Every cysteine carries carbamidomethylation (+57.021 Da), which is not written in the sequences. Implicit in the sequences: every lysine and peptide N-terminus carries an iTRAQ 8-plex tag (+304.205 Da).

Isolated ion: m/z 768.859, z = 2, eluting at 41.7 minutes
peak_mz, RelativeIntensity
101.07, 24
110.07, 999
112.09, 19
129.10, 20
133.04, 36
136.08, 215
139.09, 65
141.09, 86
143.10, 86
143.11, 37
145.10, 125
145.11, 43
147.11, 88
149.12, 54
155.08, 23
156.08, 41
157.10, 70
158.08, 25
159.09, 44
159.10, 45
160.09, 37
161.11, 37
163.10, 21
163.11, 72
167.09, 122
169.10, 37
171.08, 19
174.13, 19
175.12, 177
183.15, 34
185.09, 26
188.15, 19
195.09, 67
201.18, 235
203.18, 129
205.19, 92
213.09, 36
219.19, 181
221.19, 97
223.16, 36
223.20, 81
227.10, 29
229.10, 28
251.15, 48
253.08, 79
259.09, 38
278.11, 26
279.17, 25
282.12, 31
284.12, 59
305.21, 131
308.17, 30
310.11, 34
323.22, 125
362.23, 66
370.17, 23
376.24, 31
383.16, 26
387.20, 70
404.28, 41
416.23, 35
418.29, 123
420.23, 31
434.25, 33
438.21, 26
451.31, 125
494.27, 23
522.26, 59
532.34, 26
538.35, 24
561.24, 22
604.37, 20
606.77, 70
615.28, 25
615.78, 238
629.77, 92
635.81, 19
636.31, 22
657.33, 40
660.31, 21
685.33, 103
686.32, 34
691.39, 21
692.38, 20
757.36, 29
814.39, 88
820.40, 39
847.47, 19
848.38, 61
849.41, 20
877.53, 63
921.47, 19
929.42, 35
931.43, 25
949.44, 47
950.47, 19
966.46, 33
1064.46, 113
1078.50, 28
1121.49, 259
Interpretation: GCYYTDGHLF (prob. 99%)
Modifications: only the fixed ones
Molecular formula: C63[13C]7H97N16[15N]O20S
Monoisotopic mass: 1535.7022 Da
Explained intensity: 34%
Backbone bonds with an ion: 9 of 9
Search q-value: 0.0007
Measured neutral mass: 1535.703 Da
Specificity: one end was not made by the enzyme
Residues whose order the peaks leave open: none
Assignments: 110.07 -> immonium H | 133.04 -> immonium C(cam) | 136.08 -> immonium Y | 279.17 -> y2 | 308.17 -> int(GHL) | 310.11 -> int(DGH) | 362.23 -> b1 | 416.23 -> y3 | 494.27 -> a2 | 522.26 -> b2 | 629.77 -> b8++ | 657.33 -> a3 | 685.33 -> b3 | 686.32 -> b9++ | 820.40 -> a4 | 848.38 -> b4 | 931.43 -> b5-H2O | 949.44 -> b5 | 1064.46 -> b6 | 1121.49 -> b7

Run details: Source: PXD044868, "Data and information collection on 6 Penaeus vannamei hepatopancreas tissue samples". organism=Penaeus vannamei. Sample details: material: hepatopancreas; treatment: white spot syndrome virus infection; time: 12 h post infection. Proteins were proteolysed with trypsin. Source instrument: Q Exactive HF.